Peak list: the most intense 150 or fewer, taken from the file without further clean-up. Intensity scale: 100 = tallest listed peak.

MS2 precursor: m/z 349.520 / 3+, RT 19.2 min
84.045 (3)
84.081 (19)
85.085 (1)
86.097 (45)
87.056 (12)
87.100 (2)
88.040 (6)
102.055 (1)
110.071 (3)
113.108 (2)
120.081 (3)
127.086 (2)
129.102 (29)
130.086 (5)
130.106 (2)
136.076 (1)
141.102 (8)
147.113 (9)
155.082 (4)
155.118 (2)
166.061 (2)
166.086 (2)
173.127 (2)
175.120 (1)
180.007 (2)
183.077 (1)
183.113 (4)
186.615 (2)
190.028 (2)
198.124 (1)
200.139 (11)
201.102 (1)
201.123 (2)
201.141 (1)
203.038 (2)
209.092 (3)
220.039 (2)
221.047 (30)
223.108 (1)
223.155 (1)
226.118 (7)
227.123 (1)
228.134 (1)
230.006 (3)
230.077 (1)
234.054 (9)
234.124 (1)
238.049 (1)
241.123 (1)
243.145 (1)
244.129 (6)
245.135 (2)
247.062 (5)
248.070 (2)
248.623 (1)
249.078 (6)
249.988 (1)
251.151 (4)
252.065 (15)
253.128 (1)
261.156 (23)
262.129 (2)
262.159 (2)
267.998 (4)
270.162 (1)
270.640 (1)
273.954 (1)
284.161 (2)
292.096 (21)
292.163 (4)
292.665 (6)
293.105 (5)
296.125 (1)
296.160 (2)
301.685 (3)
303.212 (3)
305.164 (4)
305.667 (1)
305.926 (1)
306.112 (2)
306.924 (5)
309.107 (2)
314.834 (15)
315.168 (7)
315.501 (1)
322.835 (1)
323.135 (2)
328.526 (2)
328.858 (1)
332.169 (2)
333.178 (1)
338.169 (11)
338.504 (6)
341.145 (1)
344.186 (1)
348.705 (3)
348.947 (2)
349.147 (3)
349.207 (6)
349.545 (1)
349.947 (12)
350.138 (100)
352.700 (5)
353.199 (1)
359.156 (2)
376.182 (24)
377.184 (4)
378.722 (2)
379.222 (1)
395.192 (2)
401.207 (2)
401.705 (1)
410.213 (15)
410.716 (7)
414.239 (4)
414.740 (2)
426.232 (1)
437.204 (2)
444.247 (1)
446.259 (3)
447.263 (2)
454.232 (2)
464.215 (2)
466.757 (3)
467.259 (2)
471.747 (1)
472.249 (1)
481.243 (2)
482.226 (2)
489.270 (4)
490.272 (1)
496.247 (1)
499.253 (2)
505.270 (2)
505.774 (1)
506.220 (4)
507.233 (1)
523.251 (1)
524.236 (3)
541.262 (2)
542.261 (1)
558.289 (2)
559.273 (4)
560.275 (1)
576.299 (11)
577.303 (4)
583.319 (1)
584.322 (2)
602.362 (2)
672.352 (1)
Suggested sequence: NLDKSIDNK
Match confidence: 0.99
Lower-ranked matches: nothing close
Modifications: none | Molecular formula: C43H75N13O17 | Monoisotopic mass: 1045.5404 Da | Bonds covered: 8 of 8 | Precursor neutral mass: 1045.538 Da
Ions assigned:
- 84.081: immonium K-NH3
- 85.085: immonium K-NH3 isotope
- 86.097: immonium L/I
- 87.056: a(1)
- 87.100: immonium L/I isotope
- 88.040: immonium D
- 129.102: y(1)-H2O
- 130.086: y(1)-NH3
- 130.106: y(1)-H2O isotope
- 147.113: y(1)
- 200.139: a(2)
- 201.141: a(2) isotope
- 228.134: b(2)
- 243.145: y(2)-H2O
- 244.129: y(2)-NH3
- 245.135: y(2)-NH3 isotope
- 261.156: y(2)
- 262.159: y(2) isotope
- 270.640: b(5)-H2O²⁺
- 344.186: y(6)-NH3²⁺
- 352.700: y(6)²⁺
- 353.199: y(6)²⁺ isotope
- 359.156: y(3)-NH3
- 376.182: y(3)
- 377.184: y(3) isotope
- 401.207: y(7)-H2O²⁺
- 401.705: y(7)-H2O²⁺ isotope
- 410.213: y(7)²⁺
- 410.716: y(7)²⁺ isotope
- 444.247: int. LDKS
- 454.232: b(4)-NH3
- 466.757: y(8)²⁺
- 467.259: y(8)²⁺ isotope
- 489.270: y(4)
- 490.272: y(4) isotope
- 541.262: b(5)-NH3
- 542.261: b(5)-NH3 isotope
- 558.289: b(5)
- 559.273: y(5)-NH3
- 560.275: y(5)-NH3 isotope
- 576.299: y(5)
- 577.303: y(5) isotope

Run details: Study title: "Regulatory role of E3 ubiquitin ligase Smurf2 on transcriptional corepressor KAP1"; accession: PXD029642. Derived from Homo sapiens. HEK293T cells co-transfected (PEI); NP-40 lysis; anti-FLAG (or anti-MYC) immunoprecipitation; urea elution; LC-MS/MS on Q Exactive; Proteome Discoverer searches including GlyGly (ubiquitin remnant) and phospho modifications. Sample conditions: strain: HEK293T; material: cells; genotype: FLAG-KAP1 overexpression. enzyme=trypsin. These are HCD spectra acquired on Q Exactive.